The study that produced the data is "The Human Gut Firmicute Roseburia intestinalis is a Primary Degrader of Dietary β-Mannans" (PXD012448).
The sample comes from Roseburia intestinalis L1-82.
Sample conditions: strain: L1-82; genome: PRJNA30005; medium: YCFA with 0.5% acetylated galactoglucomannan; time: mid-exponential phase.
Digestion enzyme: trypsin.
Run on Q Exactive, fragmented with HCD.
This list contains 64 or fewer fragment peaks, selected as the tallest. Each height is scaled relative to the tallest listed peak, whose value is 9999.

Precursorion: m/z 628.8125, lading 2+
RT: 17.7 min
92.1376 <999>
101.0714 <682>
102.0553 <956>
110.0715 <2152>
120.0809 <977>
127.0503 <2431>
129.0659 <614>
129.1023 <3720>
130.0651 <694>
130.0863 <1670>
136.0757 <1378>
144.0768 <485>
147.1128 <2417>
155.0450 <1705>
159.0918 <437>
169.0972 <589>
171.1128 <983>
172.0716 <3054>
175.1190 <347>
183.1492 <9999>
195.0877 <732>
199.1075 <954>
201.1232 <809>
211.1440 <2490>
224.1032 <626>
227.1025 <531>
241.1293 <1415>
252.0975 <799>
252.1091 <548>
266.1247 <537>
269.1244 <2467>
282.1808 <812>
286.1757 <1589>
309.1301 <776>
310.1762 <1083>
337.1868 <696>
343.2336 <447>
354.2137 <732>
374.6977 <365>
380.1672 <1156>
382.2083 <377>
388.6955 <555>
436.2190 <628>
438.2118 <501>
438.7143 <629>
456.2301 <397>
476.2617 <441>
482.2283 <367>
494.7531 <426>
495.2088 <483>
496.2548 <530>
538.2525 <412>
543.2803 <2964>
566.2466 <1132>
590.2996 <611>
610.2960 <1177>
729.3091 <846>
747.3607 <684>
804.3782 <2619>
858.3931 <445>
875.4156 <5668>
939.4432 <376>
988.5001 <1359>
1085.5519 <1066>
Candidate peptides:
1) GNPIAGHNWYK [high, 99%]
Modifications: none | Formula: C58H81N17O15 | Precursor error: +0.5 ppm | Intensity explained: 76% | Stretches of unproven order: G1-N2
Identified fragments: int(AG-CO) (101.0714), imm(H) (110.0715), int(AG) (129.0659), y1-H2O (129.1023), y1-NH3 (130.0863), imm(Y) (136.0757), a2 (144.0768), y1 (147.1128), b2-NH3 (155.0450), imm(W) (159.0918), b2 (172.0716), int(PI-CO) (183.1492), int(GH) (195.0877), int(PI) (211.1440), a3 (241.1293), b3-NH3 (252.0975), int(HN) (252.1091), int(AGH) (266.1247), b3 (269.1244), int(PIA) (282.1808), int(GHN) (309.1301), y2 (310.1762), a4 (354.2137), int(AGHN) (380.1672), b4 (382.2083), b5-NH3 (436.2190), y7++ (438.2118), int(PIAGH) (476.2617), y8++ (494.7531), int(GHNW) (495.2088), y3 (496.2548), y9++ (543.2803), y4 (610.2960), y5 (747.3607), y6 (804.3782), y7-NH3 (858.3931), y7 (875.4156), y8 (988.5001), y9 (1085.5519)